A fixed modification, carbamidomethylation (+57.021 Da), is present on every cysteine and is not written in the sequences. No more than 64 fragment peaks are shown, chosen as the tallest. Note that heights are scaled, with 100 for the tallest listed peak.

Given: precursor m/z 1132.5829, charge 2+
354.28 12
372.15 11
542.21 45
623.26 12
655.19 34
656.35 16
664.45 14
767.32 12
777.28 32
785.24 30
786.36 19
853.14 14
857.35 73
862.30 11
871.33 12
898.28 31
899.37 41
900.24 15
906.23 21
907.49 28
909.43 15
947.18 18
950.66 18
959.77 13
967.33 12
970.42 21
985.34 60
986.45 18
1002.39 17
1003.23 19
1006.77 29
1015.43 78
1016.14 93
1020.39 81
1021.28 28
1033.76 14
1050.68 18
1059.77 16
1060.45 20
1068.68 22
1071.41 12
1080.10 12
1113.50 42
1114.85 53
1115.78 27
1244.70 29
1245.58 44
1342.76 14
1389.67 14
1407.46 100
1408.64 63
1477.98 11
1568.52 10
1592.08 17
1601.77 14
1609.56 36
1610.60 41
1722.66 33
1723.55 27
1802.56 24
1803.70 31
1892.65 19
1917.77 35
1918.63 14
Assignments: y7 777.28; y8 +E 906.23; y11 +IPK 1244.70; y12 +Y 1407.46; y14 +SD 1609.56; y15 +I 1722.66; y15^2 862.30; y17 +GL 1892.65; y17^2 947.18; y18^2 +H 1015.43; b3 +YAH 372.15; b5 +GL 542.21; b6 +I 655.19; b8 +SD 857.35; b9 +Y 1020.39; b16 1802.56; b17 +D 1917.77; y12-18 1389.67; y16-18^2 909.43; b9-18 1002.39; b6 13C 656.35; b9 13C 1021.28; y12 13C 1408.64; y14 13C 1610.60; y15 13C 1723.55; b16 13C 1803.70; b17 13C 1918.63
Putative peptide: YAHGLISDYIPKELSDDLSK (confidence 99%)
Modifications: none
Calculated mass: 2263.1372 Da
Intensity explained: 52%
Cleavages seen: 10 of 19
From protein: Ribonuclease H2 subunit B (RNASEH2B, Q5TBB1)
Taxon: Homo sapiens
Order not shown by the fragments: Y1-A2, G4-L5, S7-D8, I10-K12, L14-D16, L18-K20

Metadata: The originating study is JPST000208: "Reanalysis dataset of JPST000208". Organism of origin: Homo sapiens. Sample conditions: material: cultured cells; health: colorectal cancer; mixed cell lines: SW480 (non-metastatic) and SW620 (metastatic). The protease used was trypsin. The instrument used was LTQ Orbitrap Velos. Expect fragment mass errors of up to 0.5 m/z.